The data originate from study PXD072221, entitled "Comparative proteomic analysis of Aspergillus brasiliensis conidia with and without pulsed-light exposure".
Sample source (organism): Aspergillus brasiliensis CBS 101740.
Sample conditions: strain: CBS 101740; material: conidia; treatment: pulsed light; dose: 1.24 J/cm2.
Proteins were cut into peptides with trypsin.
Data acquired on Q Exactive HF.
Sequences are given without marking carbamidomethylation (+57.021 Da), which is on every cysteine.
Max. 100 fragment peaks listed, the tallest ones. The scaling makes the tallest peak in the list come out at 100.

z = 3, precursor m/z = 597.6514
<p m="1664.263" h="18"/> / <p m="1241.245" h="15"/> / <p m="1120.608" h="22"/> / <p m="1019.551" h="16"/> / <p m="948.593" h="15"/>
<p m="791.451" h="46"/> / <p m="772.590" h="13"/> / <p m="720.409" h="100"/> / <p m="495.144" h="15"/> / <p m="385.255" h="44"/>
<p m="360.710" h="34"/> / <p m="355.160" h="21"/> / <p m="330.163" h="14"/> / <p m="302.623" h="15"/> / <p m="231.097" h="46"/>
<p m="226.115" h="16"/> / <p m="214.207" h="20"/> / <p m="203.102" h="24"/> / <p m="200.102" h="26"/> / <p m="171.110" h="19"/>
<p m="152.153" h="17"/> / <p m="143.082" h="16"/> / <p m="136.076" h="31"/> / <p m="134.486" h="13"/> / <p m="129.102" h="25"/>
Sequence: AATEVAQTDLAPTHPIR, good
Modified residues: none; Molecular formula: C77H127N23O26; Precursor error: +0.1 ppm; Explained intensity: 67%; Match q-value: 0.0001; Neutral mass: 1789.932 Da; Residues the ladder does not order: T3-Q7, T8-L10, P12-H14, P15-R17
Assignments: 143.082 (b2) | 171.110 (int VA) | 200.102 (int AQ) | 203.102 (int TE-CO) | 226.115 (b3-H2O) | 231.097 (int TE) | 330.163 (int TEV) | 355.160 (b4-H2O) | 360.710 (y6^2) | 385.255 (y3) | 720.409 (y6) | 791.451 (y7) | 1120.608 (y10)